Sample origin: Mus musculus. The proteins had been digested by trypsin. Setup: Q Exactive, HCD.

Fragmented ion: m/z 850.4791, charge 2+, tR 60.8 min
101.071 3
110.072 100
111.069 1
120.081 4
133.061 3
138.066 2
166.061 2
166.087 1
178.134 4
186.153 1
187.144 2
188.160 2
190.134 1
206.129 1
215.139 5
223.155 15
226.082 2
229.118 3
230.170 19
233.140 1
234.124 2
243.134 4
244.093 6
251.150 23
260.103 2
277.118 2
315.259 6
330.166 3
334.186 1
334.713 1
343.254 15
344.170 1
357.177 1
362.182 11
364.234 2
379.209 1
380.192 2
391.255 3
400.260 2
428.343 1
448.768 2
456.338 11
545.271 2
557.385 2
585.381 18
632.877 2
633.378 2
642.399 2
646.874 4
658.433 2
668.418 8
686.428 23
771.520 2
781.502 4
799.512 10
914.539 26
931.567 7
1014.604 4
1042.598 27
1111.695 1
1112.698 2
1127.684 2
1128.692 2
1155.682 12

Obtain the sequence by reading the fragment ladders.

For precursor m/z 850.4791 and charge 2+: neutral mass 1698.944 Da.

b series, read from the N-terminus, beginning at a proton (1.007):
b1 343.254: +342.247 = L/I with the terminal +229.16
b2 456.338: +113.084 = L/I
b3 585.381: +129.043 = E
b4 686.428: +101.047 = T
b5 799.512: +113.084 = L/I
b6 914.539: +115.027 = D
b7 1042.598: +128.059 = Q
b8 1155.682: +113.084 = L/I
Step from the last b ion to MH+ less water: 526.26 = a gap of unknown composition

Putting the steps together: [+229.1629]-LLETLDQL<gap 526.26>. This is not a full sequence. L stands for leucine or isoleucine, which have the same mass.

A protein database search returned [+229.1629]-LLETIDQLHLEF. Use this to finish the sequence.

The gap of 526.26 is HLEF, calculated 526.254.
The peptide's calculated mass is 1698.940 Da.

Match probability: 99%
Marked peaks: 166.087: y1 +F, 545.271: y4 +HLE, 343.254: b1 +[+229.1629]-L, 456.338: b2 +L, 585.381: b3 +E, 686.428: b4 +T, 799.512: b5 +I, 914.539: b6 +D, 1042.598: b7 +Q, 1155.682: b8 +L, 646.874: b9²⁺ +H, 277.118: y2-H2O, 668.418: b4-H2O, 781.502: b5-H2O, 315.259: a1, 428.343: a2, 557.385: a3, 658.433: a4, 771.520: a5, 1014.604: a7, 1127.684: a8, 187.144: int. TI-CO, 215.139: int. TI, 223.155: int. LH-CO, 229.118: int. ID, 243.134: int. LE, 244.093: int. DQ, 251.150: int. LH, 330.166: int. TID, 357.177: int. IDQ, 362.182: int. HLE-H2O, 364.234: int. LHL, 379.209: int. QLH, 380.192: int. HLE, 101.071: imm(Q), 110.072: imm(H), 120.081: imm(F), 230.170: cleaved tag, 1128.692: a8 isotope